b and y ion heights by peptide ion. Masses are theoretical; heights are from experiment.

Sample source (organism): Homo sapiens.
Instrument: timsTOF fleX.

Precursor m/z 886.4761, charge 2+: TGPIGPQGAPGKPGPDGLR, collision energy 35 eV
651.346 (100.0) b7; 708.367 (60.6) b8; 711.378 (70.5) y7; 779.405 (70.5) b9; 993.548 (49.2) y10
1346.718 (73.8) y14

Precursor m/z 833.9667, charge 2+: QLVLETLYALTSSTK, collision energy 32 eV
242.150 (87.0) b2; 335.193 (61.8) y3; 341.218 (30.1) b3; 454.302 (63.4) b4; 523.272 (39.0) y5
583.345 (27.6) b5; 636.356 (38.2) y6; 684.393 (56.9) b6; 707.393 (36.6) y7; 797.477 (69.9) b7
870.457 (100.0) y8; 983.541 (17.1) y9; 1031.577 (66.7) b9; 1084.589 (45.5) y10; 1213.631 (7.3) y11
1326.715 (14.6) y12; 1419.773 (32.5) b13; 1425.784 (17.9) y13

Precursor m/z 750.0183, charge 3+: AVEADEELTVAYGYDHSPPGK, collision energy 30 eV
300.155 (50.7) b3; 371.193 (52.8) b4; 398.240 (56.3) y4; 485.272 (64.1) y5; 486.219 (39.4) b5
596.275 (87.3) y11^2; 615.262 (7.7) b6; 645.809 (37.3) y12^2; 696.333 (67.6) y13^2; 744.305 (47.2) b7
752.875 (80.3) y14^2; 817.396 (56.3) y15^2; 881.918 (57.0) y16^2; 882.392 (55.6) b16^2; 939.431 (57.0) y17^2
957.442 (16.2) y9; 958.436 (20.4) b9; 974.950 (100.0) y18^2; 1039.471 (71.8) y19^2; 1120.506 (21.8) y10
1191.543 (19.7) y11; 1504.743 (31.7) y14

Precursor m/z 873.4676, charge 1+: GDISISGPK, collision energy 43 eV
301.187 (66.3) y3; 373.172 (54.1) b4; 388.219 (100.0) y4; 588.335 (45.9) y6; 701.419 (50.0) y7

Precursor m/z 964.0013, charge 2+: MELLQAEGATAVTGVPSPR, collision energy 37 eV
374.174 (46.9) b3; 456.257 (97.4) y4; 612.346 (53.0) y6; 615.317 (48.7) b5; 686.354 (88.7) b6
713.394 (94.8) y7; 812.462 (20.0) y8; 815.397 (50.4) b7; 883.500 (59.1) y9; 943.455 (21.7) b9
984.547 (59.1) y10; 1044.503 (26.1) b10; 1112.606 (9.6) y12; 1214.609 (50.4) b12; 1241.648 (32.2) y13
1312.686 (23.5) y14; 1315.656 (18.3) b13; 1471.746 (100.0) b15

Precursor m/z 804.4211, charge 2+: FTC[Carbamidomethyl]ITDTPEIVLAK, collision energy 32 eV
218.150 (52.9) y2; 331.234 (76.8) y3; 409.154 (23.9) b3; 430.302 (46.4) y4; 522.238 (89.8) b4
623.286 (100.0) b5; 738.313 (33.3) b6; 769.482 (54.3) y7; 839.360 (42.7) b7; 870.529 (52.9) y8
985.556 (53.6) y9; 1065.456 (13.0) b9; 1086.604 (46.4) y10; 1178.540 (36.2) b10; 1199.688 (42.0) y11
1277.608 (41.3) b11; 1359.719 (13.8) y12

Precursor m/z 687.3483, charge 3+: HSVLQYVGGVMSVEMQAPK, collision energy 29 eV
414.224 (100.0) b7^2; 520.780 (57.3) b10^2; 565.309 (40.2) b5; 574.302 (97.6) y5; 703.344 (14.6) y6
728.373 (85.4) b6; 802.413 (45.1) y7; 889.445 (42.7) y8; 941.484 (100.0) b9; 1020.485 (24.4) y9
1040.552 (74.4) b10; 1233.597 (23.2) y12